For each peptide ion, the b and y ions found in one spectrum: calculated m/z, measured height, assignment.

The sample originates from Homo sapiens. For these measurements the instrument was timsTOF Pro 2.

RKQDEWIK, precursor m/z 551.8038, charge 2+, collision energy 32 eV
BEGIN PEAKS
(260.1969 12) "y2",
(285.2033 8) "b2",
(413.2619 15) "b3",
(446.2762 17) "y3",
(528.2889 44) "b4",
(575.3188 25) "y4",
(657.3315 100) "b5",
(690.3457 17) "y5",
(818.4043 5) "y6",
(843.4108 45) "b6",
(946.4993 15) "y7",
(956.4948 35) "b7"
END PEAKS

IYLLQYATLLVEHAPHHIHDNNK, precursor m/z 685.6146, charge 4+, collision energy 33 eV
BEGIN PEAKS
(390.2387 97) "b3",
(503.3228 67) "b4",
(627.2845 63) "y5",
(660.3212 71) "y11++",
(740.3686 94) "y6",
(830.9188 46) "y14++",
(865.4818 87) "b7",
(877.4275 59) "y7",
(887.4608 89) "y15++",
(973.5032 48) "y17++",
(1014.4864 57) "y8",
(1055.0349 100) "y18++",
(1111.5392 42) "y9",
(1182.5763 39) "y10",
(1319.6351 36) "y11"
END PEAKS

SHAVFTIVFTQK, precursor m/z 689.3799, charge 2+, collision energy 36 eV
BEGIN PEAKS
(225.0982 39) "b2",
(296.1353 100) "b3",
(376.2191 36) "y3",
(395.2037 67) "b4",
(523.2875 22) "y4",
(542.2722 39) "b5",
(622.3559 32) "y5",
(643.3198 60) "b6",
(735.4399 39) "y6",
(756.4039 34) "b7",
(836.4876 29) "y7",
(855.4723 38) "b8",
(983.5560 23) "y8",
(1002.5407 46) "b9",
(1082.6245 36) "y9",
(1103.5884 9) "b10",
(1153.6616 25) "y10"
END PEAKS

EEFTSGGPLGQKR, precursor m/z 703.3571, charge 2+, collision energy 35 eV
BEGIN PEAKS
(259.0925 89) "b2",
(406.1609 96) "b3",
(488.2939 100) "y4",
(507.2086 57) "b4",
(594.2406 79) "b5",
(601.3780 60) "y5",
(698.4308 49) "y6",
(708.2835 65) "b7",
(755.4523 51) "y7",
(812.4737 57) "y8",
(899.5057 97) "y9",
(918.4203 57) "b9",
(975.4418 51) "b10",
(1000.5534 93) "y10"
END PEAKS

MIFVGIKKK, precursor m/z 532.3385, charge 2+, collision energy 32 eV
BEGIN PEAKS
(245.1318 23) "b2",
(392.2002 35) "b3",
(403.3027 17) "y3",
(516.3868 29) "y4",
(548.2901 18) "b5",
(573.4083 95) "y5",
(661.3742 24) "b6",
(672.4767 32) "y6",
(819.5451 100) "y7",
(932.6292 3) "y8"
END PEAKS

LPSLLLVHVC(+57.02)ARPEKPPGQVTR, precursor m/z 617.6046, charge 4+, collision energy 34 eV
BEGIN PEAKS
(377.7140 100) "y7++",
(411.2602 34) "b4",
(524.3442 64) "b5",
(560.3151 64) "y5",
(657.3679 39) "y6",
(748.3936 79) "y13++",
(754.4206 40) "y7",
(866.4572 65) "y15++",
(873.5557 55) "b8",
(915.9914 48) "y16++",
(972.5334 94) "y17++",
(1108.6110 34) "y10"
END PEAKS

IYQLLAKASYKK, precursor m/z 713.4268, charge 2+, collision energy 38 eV
BEGIN PEAKS
(405.2133 100) "b3",
(518.2973 77) "b4",
(724.4352 62) "y6",
(795.4723 70) "y7",
(908.5564 84) "y8",
(1021.6404 91) "y9"
END PEAKS

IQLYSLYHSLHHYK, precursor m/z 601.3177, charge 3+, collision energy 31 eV
BEGIN PEAKS
(242.1499 97) "b2",
(355.2340 61) "b3",
(542.7698 46) "y8++",
(584.2939 47) "y4",
(642.8278 52) "y10++",
(724.3595 72) "y11++",
(780.9016 100) "y12++",
(921.4689 62) "y7",
(1197.6163 34) "y9"
END PEAKS

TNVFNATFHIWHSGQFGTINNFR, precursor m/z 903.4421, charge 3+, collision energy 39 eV
BEGIN PEAKS
(315.1663 47) "b3",
(462.2347 90) "b4",
(576.2776 32) "b5",
(647.3148 48) "b6",
(663.3573 73) "y5",
(666.3302 54) "b11++",
(689.3365 69) "y12++",
(734.8597 61) "b12++",
(748.3624 7) "b7",
(764.4050 27) "y6",
(778.3757 64) "b13++",
(782.3762 54) "y13++",
(821.4265 48) "y7",
(895.4308 47) "b8",
(907.4477 27) "y15++",
(944.4499 58) "b16++",
(968.4948 28) "y8",
(980.9819 49) "y16++",
(1031.5057 100) "y17++",
(1032.4897 28) "b9",
(1067.0243 33) "y18++",
(1124.0458 71) "y19++",
(1145.5739 26) "b10",
(1153.5748 25) "y10",
(1197.5800 31) "y20++",
(1240.6069 52) "y11",
(1247.1141 23) "y21++",
(1331.6531 20) "b11"
END PEAKS

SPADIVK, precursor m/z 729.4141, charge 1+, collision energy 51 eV
BEGIN PEAKS
(256.1292 51) "b3",
(359.2653 60) "y3",
(371.1561 36) "b4",
(474.2922 54) "y4",
(484.2402 100) "b5",
(545.3293 47) "y5",
(583.3086 49) "b6",
(642.3821 43) "y6"
END PEAKS

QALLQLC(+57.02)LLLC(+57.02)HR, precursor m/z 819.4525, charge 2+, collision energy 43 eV
BEGIN PEAKS
(313.1870 79) "b3",
(426.2711 75) "b4",
(472.2085 67) "y3",
(554.3297 63) "b5",
(585.2926 67) "y4",
(667.4138 43) "b6",
(698.3766 43) "y5",
(811.4607 32) "y6",
(827.4444 39) "b7",
(971.4913 100) "y7",
(1084.5754 53) "y8",
(1212.6340 26) "y9",
(1326.7272 34) "b11",
(1438.8021 48) "y11"
END PEAKS

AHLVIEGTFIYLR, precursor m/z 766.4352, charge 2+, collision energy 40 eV
BEGIN PEAKS
(322.1874 38) "b3",
(421.2558 45) "b4",
(564.3504 40) "y4",
(663.3824 90) "b6",
(711.4188 12) "y5",
(720.4039 50) "b7",
(812.4665 50) "y6",
(869.4880 35) "y7",
(998.5306 100) "y8",
(1111.6146 39) "y9",
(1210.6830 55) "y10",
(1323.7671 27) "y11"
END PEAKS

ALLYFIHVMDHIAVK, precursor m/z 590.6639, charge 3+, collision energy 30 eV
BEGIN PEAKS
(317.2183 25) "y3",
(525.2817 56) "y9++",
(567.3613 47) "y5",
(581.8237 63) "y10++",
(655.3579 60) "y11++",
(670.8446 56) "b11++",
(682.3882 25) "y6",
(727.3867 35) "b12++",
(736.8896 100) "y12++",
(793.4316 52) "y13++",
(813.4287 34) "y7",
(858.4872 27) "b7",
(912.4971 49) "y8",
(1049.5560 13) "y9",
(1162.6401 15) "y10",
(1309.7085 17) "y11"
END PEAKS

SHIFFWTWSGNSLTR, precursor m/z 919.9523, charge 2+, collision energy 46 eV
BEGIN PEAKS
(225.0982 48) "b2",
(338.1823 48) "b3",
(485.2507 30) "b4",
(590.3256 36) "y5",
(632.3191 46) "b5",
(647.3471 31) "y6",
(734.3792 78) "y7",
(818.3984 35) "b6",
(919.4461 66) "b7",
(920.4584 100) "y8",
(1021.5062 57) "y9",
(1105.5254 33) "b8",
(1192.5575 44) "b9",
(1207.5854 35) "y10",
(1354.6538 39) "y11",
(1501.7223 49) "y12",
(1614.8064 17) "y13"
END PEAKS